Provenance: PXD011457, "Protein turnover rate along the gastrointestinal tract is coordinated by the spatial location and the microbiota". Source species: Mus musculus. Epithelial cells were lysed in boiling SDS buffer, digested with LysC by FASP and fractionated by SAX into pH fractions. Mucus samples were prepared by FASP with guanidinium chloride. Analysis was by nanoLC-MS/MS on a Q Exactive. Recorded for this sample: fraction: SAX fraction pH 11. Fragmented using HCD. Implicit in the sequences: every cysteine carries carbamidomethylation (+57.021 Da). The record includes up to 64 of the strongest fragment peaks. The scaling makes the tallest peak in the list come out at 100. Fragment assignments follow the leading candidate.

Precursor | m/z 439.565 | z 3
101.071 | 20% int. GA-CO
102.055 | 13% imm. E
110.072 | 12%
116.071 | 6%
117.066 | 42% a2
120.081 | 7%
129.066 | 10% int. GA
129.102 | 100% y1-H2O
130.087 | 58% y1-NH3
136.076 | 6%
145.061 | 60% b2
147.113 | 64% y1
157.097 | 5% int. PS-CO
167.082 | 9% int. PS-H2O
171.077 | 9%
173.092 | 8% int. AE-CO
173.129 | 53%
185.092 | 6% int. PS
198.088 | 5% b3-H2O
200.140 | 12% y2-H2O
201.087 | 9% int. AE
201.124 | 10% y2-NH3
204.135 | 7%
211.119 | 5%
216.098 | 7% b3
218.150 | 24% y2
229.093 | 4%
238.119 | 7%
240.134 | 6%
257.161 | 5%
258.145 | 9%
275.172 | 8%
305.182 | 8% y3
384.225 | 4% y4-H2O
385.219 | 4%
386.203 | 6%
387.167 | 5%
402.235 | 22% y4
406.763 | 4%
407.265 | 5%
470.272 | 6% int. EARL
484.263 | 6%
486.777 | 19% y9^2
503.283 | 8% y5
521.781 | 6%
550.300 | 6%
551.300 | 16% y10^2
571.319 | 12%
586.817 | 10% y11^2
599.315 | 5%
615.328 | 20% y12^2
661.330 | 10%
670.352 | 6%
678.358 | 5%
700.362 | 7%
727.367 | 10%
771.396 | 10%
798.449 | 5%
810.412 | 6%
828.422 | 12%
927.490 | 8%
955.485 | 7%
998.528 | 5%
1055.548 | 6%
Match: SGAEARLETPSAK
Confidence: 99%
Monoisotopic mass: 1315.6732 Da
Explained intensity: 65%
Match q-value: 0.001
Source protein: Long-chain specific acyl-CoA dehydrogenase, mitochondrial (Acadl, P51174)
Position in protein: 30-42
Taxon: Mus musculus
Residues whose order the peaks leave open: A5-E8